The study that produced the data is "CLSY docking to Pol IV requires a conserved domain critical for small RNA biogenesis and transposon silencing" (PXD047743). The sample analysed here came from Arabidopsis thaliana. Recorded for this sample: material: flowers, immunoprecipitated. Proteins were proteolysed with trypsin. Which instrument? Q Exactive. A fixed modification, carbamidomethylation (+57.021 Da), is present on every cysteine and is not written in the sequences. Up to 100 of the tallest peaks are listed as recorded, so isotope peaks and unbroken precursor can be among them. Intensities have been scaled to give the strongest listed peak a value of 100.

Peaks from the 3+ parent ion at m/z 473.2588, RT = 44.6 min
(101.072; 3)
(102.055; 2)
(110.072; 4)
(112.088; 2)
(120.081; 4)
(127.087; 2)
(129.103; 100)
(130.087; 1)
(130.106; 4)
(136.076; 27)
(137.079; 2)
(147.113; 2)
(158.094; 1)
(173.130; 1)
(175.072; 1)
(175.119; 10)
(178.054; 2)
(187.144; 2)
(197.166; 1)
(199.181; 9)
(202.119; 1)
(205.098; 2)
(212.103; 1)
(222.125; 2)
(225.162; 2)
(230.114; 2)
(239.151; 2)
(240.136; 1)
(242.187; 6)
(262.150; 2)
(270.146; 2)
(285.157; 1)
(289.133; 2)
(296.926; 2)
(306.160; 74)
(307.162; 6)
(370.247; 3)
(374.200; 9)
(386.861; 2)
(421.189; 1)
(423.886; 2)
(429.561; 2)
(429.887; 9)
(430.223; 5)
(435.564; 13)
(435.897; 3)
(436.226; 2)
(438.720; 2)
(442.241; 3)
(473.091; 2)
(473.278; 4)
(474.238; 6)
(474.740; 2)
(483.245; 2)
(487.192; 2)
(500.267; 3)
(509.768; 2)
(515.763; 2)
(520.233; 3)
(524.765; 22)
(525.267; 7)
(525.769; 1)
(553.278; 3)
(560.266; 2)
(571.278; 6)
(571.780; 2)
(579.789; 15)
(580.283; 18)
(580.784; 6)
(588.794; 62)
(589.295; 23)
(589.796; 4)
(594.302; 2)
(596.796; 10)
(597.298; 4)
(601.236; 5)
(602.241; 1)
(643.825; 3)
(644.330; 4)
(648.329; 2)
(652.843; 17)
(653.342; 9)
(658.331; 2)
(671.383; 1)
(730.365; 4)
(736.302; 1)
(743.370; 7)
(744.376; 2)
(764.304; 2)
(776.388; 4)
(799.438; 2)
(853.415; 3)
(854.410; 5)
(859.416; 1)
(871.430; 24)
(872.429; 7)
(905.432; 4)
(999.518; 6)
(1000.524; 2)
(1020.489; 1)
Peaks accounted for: 175.12 y1, 306.16 y2, 421.19 y3, 374.20 y6²⁺, 438.72 y7²⁺, 524.77 y9²⁺, 588.79 y10²⁺, 652.84 y11²⁺, 435.56 y11³⁺, 242.19 b2, 370.25 b3, 158.09 y1-NH3, 289.13 y2-NH3, 560.27 y4-NH3, 730.37 y6-NH3, 859.42 y7-NH3, 515.76 y9-H2O²⁺, 579.79 y10-H2O²⁺, 580.28 y10-NH3²⁺, 644.33 y11-NH3²⁺, 225.16 b2-NH3, 202.12 QT-CO internal, 212.10 QT-H2O internal, 230.11 QT internal, 442.24 GLRD internal, 101.07 Imm-Q, 102.06 Imm-E, 112.09 Imm-R-NH3, 307.16 y2 M+1, 435.90 y11³⁺ M+1, 525.27 y9²⁺ M+1, 525.77 y9²⁺ M+2, 580.78 y10-NH3²⁺ M+1, 589.30 y10²⁺ M+1, 589.80 y10²⁺ M+2, 653.34 y11²⁺ M+1
Proposed peptide: IKQTAEGLRDMR
Estimated confidence: 0.99
Chemical formula: C58H104N20O19S
Monoisotopic mass: 1416.7507 Da
Precursor error: +2.7 ppm
Taxon: Arabidopsis thaliana
Precursor neutral mass: 1416.755 Da